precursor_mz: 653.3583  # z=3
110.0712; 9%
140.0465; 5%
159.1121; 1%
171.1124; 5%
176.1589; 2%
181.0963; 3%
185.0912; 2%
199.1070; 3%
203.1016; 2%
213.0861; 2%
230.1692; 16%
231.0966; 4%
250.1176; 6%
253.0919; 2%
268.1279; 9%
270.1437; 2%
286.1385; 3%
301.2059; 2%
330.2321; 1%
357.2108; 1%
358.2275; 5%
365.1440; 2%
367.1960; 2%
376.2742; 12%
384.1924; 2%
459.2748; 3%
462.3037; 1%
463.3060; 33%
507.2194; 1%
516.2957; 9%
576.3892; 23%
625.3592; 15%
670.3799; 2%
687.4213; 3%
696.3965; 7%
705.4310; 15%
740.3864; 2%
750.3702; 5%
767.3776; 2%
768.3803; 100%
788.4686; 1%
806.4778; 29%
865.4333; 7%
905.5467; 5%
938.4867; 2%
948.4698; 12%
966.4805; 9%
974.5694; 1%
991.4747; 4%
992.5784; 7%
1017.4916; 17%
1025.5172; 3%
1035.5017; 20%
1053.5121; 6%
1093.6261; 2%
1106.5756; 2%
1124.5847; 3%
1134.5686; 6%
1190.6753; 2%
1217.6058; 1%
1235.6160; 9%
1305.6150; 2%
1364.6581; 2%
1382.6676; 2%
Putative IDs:
1. (+229.16)-QTGHDPTSVTELSK(+229.16) [very high]
PTMs: a TMT 6/10/11-plex tag on the N-terminus and a TMT 6/10/11-plex tag on K14
Explained intensity: 82%
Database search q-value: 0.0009
Protein: Exocyst complex component 8 (NEMVEDRAFT_v1g239067, A7RL74)
Location: 680-693
Organism: Nematostella vectensis
Neutral mass: 1957.053 Da
Order not shown by the fragments: H4-D5
Identified fragments: 376.2742 (y1), 463.3060 (y2), 576.3892 (y3), 705.4310 (y4), 806.4778 (y5), 905.5467 (y6), 992.5784 (y7), 1093.6261 (y8), 1190.6753 (y9), 358.2275 (b1), 459.2748 (b2), 516.2957 (b3), 768.3803 (b5), 865.4333 (b6), 966.4805 (b7), 1053.5121 (b8), 1382.6676 (b11), 687.4213 (y4-H2O), 788.4686 (y5-H2O), 974.5694 (y7-H2O), 750.3702 (b5-H2O), 948.4698 (b7-H2O), 1035.5017 (b8-H2O), 1134.5686 (b9-H2O), 1235.6160 (b10-H2O), 1364.6581 (b11-H2O), 330.2321 (a1), 740.3864 (a5), 938.4867 (a7), 1025.5172 (a8), 171.1124 (int. PT-CO), 181.0963 (int. PT-H2O), 185.0912 (int. DP-CO), 199.1070 (int. PT), 203.1016 (int. TE-CO), 213.0861 (int. DP), 231.0966 (int. TE), 253.0919 (int. HD), 268.1279 (int. PTS-H2O), 286.1385 (int. PTS), 110.0712 (imm. H), 230.1692 (intact tag)

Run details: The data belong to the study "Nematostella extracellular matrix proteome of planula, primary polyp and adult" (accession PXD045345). This sample is of Nematostella vectensis origin. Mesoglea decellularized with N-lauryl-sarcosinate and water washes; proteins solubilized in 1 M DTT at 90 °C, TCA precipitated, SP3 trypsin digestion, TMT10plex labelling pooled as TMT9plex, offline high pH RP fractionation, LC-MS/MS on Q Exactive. The sample: material: decellularized mesoglea (extracellular matrix). The enzyme used for digestion was trypsin. Instrument for these spectra: Q Exactive.